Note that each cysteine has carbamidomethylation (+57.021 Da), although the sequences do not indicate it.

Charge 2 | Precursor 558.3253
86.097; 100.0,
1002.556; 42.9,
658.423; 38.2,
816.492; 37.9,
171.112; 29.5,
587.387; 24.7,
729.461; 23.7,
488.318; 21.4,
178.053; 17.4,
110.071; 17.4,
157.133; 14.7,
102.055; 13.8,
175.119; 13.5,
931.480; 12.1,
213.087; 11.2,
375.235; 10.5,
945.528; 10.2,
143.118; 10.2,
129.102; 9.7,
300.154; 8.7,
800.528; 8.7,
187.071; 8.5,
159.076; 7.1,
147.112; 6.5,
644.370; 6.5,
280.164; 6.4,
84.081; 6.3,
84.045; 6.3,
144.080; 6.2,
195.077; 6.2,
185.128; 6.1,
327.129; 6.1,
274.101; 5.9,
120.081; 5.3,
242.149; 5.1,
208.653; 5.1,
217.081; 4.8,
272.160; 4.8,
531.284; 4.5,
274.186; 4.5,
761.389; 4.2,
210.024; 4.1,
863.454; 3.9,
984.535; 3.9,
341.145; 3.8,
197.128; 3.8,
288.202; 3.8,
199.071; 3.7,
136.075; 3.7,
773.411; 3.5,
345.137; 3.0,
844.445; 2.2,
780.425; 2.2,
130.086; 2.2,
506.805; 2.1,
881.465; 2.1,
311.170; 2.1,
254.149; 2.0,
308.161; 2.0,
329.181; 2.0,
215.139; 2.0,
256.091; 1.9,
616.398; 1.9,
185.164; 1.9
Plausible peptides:
#1 IGESAAVLTVR, high, 99%
Modified residues: none
Molecular formula: C48H86N14O16
Calculated monoisotopic mass: 1114.6346 Da
Mass error: +1.3 ppm
Bonds covered: 10 of 10
Observed mass: 1114.636 Da
Annotated peaks: E-H2O immonium (84.045), L/I immonium (86.097), E immonium (102.055), a2 (143.118), int SA (159.076), b2 (171.112), y1 (175.119), int GE (187.071), int LT-H2O (197.128), int ES-H2O (199.071), int LT (215.139), int ES (217.081), int AAV (242.149), int GES-H2O (256.091), a3 (272.160), int GES (274.101), y2 (274.186), b3 (300.154), int SAAV (329.181), int GESA (345.137), y3 (375.235), y4 (488.318), y5 (587.387), y6 (658.423), y7 (729.461), y8 (816.492), y9 (945.528), y10 (1002.556)

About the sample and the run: Organism of origin: Amycolatopsis mediterranei S699. The digesting enzyme was trypsin. The instrument used was Q Exactive.